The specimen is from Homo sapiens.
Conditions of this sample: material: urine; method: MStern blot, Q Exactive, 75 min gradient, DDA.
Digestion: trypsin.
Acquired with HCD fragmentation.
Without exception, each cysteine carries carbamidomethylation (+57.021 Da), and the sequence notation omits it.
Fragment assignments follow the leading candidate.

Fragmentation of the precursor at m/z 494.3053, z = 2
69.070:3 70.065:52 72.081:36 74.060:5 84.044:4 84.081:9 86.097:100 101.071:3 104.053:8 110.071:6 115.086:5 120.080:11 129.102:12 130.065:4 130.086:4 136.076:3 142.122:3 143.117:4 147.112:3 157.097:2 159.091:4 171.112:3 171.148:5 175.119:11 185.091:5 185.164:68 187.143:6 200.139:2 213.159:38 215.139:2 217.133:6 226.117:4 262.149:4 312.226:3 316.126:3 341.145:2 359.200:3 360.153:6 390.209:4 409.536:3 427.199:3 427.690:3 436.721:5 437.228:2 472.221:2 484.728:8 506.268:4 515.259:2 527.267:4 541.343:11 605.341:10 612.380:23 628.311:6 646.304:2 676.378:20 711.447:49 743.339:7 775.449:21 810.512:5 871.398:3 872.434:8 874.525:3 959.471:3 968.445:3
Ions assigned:
| m/z | ion |
|---|---|
| 175.119 | y1 +R |
| 605.341 | y5 |
| 676.378 | y6 +A |
| 775.449 | y7 +V |
| 213.159 | b2 +IV |
| 312.226 | b3 +V |
| 541.343 | y5-CH4SO |
| 612.380 | y6-CH4SO |
| 711.447 | y7-CH4SO |
| 810.512 | y8-CH4SO |
| 185.164 | a2 |
| 143.117 | internal-VA-CO |
| 171.112 | internal-VA |
| 72.081 | Imm-V |
| 86.097 | Imm-L/I |
| 104.053 | Imm-M |
Likeliest peptide: IVVAGM[Oxidation]LLR
Posterior probability: 95%
Elemental formula: C44H82N12O11S
Calculated mass: 986.5947 Da
Precursor error: +1.4 ppm
Intensity explained: 62%
Organism: Homo sapiens
Precursor neutral mass: 986.596 Da